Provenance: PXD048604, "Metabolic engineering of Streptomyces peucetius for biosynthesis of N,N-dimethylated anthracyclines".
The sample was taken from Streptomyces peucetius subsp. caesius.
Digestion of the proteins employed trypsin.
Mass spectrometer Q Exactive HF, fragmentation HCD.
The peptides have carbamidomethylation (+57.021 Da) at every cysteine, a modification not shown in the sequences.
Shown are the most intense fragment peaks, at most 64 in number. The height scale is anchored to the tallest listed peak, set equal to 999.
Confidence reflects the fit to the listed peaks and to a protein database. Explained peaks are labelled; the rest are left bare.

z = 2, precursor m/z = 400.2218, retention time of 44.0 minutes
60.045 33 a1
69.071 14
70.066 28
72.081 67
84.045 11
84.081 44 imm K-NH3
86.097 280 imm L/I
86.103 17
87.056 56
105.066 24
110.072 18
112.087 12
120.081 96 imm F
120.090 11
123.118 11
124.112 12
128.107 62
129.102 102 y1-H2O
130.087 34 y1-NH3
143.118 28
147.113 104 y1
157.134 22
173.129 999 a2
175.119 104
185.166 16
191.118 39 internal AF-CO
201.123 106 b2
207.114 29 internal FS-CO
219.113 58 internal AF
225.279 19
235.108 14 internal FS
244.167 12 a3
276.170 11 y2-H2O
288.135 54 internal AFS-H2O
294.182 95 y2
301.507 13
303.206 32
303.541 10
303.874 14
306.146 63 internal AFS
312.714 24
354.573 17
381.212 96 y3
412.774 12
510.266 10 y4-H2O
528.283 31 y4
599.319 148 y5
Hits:
1. SIAFSFK - 99%
Molecular formula: C39H58N8O10; Backbone bonds with an ion: 5 of 6; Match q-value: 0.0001; Source protein: DUF8017 domain-containing protein (OGH68_05035, A0ABY6I1P7); Protein positions: 293-299; Species: Streptomyces peucetius; Measured neutral mass: 798.429 Da; Order taken from the database: S1-I2